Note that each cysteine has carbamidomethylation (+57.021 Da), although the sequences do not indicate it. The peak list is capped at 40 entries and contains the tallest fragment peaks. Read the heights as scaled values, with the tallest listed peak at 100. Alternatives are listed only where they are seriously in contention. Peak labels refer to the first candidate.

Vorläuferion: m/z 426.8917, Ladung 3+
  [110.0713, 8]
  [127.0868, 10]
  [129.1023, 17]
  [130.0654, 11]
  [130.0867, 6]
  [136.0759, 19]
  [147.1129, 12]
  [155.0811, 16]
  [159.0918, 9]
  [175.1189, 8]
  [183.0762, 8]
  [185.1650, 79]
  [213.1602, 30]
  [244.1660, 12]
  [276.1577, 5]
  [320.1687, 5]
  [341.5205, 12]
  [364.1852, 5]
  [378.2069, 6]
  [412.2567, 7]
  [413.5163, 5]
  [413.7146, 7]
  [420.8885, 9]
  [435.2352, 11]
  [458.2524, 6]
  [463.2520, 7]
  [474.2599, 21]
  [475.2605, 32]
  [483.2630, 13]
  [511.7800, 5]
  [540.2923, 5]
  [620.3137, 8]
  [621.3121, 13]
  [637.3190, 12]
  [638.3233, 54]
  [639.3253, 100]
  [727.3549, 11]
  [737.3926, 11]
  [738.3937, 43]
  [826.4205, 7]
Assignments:
* 147.1129 = y1
* 244.1660 = y2
* 727.3549 = y6
* 364.1852 = y6++
* 826.4205 = y7
* 413.7146 = y7++
* 463.2520 = y8++
* 511.7800 = y9++
* 341.5205 = y9+++
* 540.2923 = y10++
* 129.1023 = y1-H2O
* 130.0867 = y1-NH3
* 183.0762 = b2-NH3
* 435.2352 = b5-H2O
* 420.8885 = prec-H2O+++
* 110.0713 = immonium H
Top hit: QAGPVVNTHMPK
ID confidence: 99%
Elemental formula: C55H91N17O16S
Theoretical neutral mass: 1277.6550 Da
Mass error: -1.4 ppm
Explained intensity: 21%
Bond coverage: 7 of 11
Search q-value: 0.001
Protein match: Splicing factor 3B subunit 4 (Sf3b4, Q8QZY9)
Position in protein: 35-46
Species: Mus musculus
Neutral mass: 1277.653 Da
Peptide ends: one end was not made by the enzyme
Order not shown by the fragments: Q1-A2, N7-M10

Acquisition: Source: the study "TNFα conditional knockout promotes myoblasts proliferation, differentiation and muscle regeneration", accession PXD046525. The sample originates from Mus musculus. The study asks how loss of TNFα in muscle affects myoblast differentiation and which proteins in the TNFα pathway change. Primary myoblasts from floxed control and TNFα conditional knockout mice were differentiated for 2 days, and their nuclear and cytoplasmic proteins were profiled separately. Sample conditions: material: primary myoblasts; genotype: floxed control (Tnf flox); time: 2 days differentiation; extract: nuclear protein fraction. Proteins were proteolysed with trypsin. Peptides were fragmented with HCD and the spectra were recorded on Orbitrap Exploris 480.